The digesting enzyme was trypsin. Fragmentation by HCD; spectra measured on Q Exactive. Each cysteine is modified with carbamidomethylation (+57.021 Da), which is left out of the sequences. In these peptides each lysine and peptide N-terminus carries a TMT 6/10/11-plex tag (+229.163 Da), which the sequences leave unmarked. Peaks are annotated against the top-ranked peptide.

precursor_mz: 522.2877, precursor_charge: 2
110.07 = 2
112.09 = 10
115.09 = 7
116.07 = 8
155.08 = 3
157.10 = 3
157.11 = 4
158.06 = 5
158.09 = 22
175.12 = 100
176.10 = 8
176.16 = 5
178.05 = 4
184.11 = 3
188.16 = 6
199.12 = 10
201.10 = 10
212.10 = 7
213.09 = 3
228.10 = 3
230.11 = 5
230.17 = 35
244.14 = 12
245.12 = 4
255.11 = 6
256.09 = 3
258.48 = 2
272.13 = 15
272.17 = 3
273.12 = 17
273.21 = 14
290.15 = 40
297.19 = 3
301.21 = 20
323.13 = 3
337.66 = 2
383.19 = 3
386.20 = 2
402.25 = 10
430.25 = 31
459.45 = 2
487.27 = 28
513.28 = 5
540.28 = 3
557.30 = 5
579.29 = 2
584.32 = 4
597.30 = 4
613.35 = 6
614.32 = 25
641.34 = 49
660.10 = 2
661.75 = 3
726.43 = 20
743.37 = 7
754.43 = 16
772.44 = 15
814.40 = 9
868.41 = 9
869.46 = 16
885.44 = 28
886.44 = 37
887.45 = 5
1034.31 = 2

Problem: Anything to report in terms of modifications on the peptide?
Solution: Yes. Modification(s): deamidation on N7.

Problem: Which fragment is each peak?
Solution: 175.12 -> y1, 290.15 -> y2, 557.30 -> y5, 614.32 -> y6, 743.37 -> y7, 301.21 -> b1, 430.25 -> b2, 487.27 -> b3, 584.32 -> b4, 641.34 -> b5, 754.43 -> b6, 869.46 -> b7, 157.11 -> y1-H2O, 158.09 -> y1-NH3, 272.13 -> y2-H2O, 273.12 -> y2-NH3, 386.20 -> y3-NH3, 540.28 -> y5-NH3, 597.30 -> y6-NH3, 273.21 -> a1, 402.25 -> a2, 613.35 -> a5, 726.43 -> a6, 513.28 -> parent-H2O++, 155.08 -> internal GP, 212.10 -> internal GPG, 383.19 -> internal PGLN(deam), 112.09 -> imm. R-NH3, 230.17 -> cleaved tag

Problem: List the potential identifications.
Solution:
1. AEGPGLN(deam)R | almost certain, 99%